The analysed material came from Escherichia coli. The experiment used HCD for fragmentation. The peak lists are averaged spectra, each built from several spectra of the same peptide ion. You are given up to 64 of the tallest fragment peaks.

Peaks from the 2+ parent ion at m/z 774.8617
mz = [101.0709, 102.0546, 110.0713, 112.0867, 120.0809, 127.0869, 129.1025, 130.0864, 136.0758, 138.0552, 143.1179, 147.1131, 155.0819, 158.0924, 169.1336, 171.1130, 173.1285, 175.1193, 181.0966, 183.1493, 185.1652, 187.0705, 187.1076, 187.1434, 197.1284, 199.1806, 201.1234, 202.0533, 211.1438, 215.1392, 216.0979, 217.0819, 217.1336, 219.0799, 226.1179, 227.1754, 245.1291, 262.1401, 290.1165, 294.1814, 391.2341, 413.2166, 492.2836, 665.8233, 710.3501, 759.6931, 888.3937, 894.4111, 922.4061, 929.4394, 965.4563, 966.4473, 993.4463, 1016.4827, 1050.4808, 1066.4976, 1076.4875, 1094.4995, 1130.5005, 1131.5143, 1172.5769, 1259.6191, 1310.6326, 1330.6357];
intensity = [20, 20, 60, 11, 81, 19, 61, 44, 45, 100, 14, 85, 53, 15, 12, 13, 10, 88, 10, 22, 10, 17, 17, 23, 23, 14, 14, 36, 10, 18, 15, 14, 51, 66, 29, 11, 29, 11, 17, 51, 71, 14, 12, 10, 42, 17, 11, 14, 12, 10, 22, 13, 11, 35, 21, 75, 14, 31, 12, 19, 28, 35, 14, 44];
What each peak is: 413.2166 [y3 +PFK-[Cation:Na]], 929.4394 [y8], 1016.4827 [y9 +S], 1172.5769 [y11 +GV], 1259.6191 [y12 +S], 1330.6357 [y13 +A], 665.8233 [y13^2+], 219.0799 [b2 +AM[Oxidation]], 290.1165 [b3 +A], 155.0819 [b2-CH4SO], 226.1179 [b3-CH4SO], 120.0809 [Imm-F]
Leading candidate: AM[Oxidation]ASGVSAC[Carbamidomethyl]LATPFK with a sodium ion in place of a proton (+21.982 Da) (unlocalised)
Conf.: fairly confident, 90%
Protein match: 3-oxoacyl-[acyl-carrier-protein] synthase 1 (fabB, P0A953)
Location: 137-151